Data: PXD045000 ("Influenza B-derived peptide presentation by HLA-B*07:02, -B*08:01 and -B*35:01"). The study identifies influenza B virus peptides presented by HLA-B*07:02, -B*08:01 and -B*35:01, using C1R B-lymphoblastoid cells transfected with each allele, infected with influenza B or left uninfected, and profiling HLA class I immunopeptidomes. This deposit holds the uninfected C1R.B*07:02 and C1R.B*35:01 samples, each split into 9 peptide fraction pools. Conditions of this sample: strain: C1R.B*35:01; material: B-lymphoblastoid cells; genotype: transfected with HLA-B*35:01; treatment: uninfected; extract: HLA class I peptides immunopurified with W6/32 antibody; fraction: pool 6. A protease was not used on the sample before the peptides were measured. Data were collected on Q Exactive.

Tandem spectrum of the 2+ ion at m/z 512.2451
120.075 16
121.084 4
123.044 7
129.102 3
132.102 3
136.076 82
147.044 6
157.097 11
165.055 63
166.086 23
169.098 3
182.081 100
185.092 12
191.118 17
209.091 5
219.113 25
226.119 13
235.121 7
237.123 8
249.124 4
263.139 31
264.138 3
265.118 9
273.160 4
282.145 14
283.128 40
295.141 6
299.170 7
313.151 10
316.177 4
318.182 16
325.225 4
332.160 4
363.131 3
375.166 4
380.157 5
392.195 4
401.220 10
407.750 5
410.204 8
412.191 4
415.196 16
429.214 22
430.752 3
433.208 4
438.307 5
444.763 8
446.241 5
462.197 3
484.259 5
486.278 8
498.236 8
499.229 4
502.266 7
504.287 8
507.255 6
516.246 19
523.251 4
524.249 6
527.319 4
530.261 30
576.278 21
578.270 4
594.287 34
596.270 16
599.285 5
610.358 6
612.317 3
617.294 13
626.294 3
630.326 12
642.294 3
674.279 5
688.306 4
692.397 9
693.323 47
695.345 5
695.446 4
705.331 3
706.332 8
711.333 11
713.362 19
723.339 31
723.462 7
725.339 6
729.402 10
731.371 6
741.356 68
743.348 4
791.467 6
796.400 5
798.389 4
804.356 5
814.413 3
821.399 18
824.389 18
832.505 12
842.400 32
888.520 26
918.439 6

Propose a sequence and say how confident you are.
SPQPPSFTY
Probability: 98%

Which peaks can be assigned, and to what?
* 182.081 = y1+
* 136.076 = immonium Y
* 741.356 = b7+
* 693.323 = y6-H2O+
* 283.128 = y2+
* 594.287 = b6+
* 842.400 = b8+
* 723.339 = b7-H2O+
* 530.261 = PPSFT internal
* 429.214 = PPSF internal
* 576.278 = b6-H2O+
* 713.362 = a7+
* 824.389 = b8-H2O+
* 596.270 = y5-H2O+
* 282.145 = PPS internal
* 226.119 = PQ internal
* 185.092 = b2+
* 711.333 = y6+
* 157.097 = a2+
* 313.151 = b3+
* 265.118 = y2-H2O+
* 410.204 = b4+
* 918.439 = y8-H2O+
* 295.141 = b3-H2O+
* 507.255 = b5+
* 433.208 = PSFT internal
* 332.160 = PSF internal
* 392.195 = b4-H2O+
* 249.124 = FT internal
* 814.413 = a8+

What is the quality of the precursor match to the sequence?
The error is +4.6 ppm relative to the theoretical m/z of 512.2427.

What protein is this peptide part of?
Zyxin (ZYX, Q15942), residues 308 to 316.